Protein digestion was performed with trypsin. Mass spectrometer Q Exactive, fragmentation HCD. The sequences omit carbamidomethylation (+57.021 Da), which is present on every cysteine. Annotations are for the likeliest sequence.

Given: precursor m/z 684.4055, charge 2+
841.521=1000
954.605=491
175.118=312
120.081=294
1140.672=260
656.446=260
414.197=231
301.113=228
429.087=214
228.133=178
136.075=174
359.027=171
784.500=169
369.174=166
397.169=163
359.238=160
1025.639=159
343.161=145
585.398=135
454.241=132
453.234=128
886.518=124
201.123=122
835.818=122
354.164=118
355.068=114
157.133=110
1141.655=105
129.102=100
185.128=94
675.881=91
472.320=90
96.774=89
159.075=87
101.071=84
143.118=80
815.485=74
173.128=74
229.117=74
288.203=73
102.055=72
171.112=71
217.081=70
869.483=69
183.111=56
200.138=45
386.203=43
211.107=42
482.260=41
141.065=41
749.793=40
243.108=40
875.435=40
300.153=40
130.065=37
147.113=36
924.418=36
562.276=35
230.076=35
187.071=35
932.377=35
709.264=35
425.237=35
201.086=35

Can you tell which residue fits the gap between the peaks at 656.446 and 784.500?
Taking the difference yields 128.054, in agreement with glutamine (Q), residue mass 128.059.

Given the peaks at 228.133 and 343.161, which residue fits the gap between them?
A difference of 115.028 is observed; it matches asparagine (N) with deamidation, residue mass 115.027.

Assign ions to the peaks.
{"175.118": "y1 +R", "288.203": "y2 +L", "359.238": "y3 +A", "472.320": "y4 +L", "585.398": "y5 +L", "656.446": "y6 +A", "784.500": "y7 +Q", "841.521": "y8 +G", "954.605": "y9 +L", "1025.639": "y10 +A", "1140.672": "y11 +N[+0.9840]", "228.133": "b2 +IN", "343.161": "b3 +N[+0.9840]", "414.197": "b4 +A", "211.107": "b2-NH3", "397.169": "b4-NH3", "200.138": "a2", "386.203": "a4", "675.881": "parent-NH3++", "143.118": "int(LG-CO)", "157.133": "int(AL-CO)", "159.075": "int(N[+0.9840]A-CO)", "171.112": "int(LG)", "185.128": "int(AL)", "187.071": "int(N[+0.9840]A)", "230.076": "int(NN[+0.9840])", "300.153": "int(N[+0.9840]AL)", "301.113": "int(NN[+0.9840]A)", "101.071": "imm Q"}

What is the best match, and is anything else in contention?
INN[+0.9840]ALGQALLALR
Confidence in the match: 95%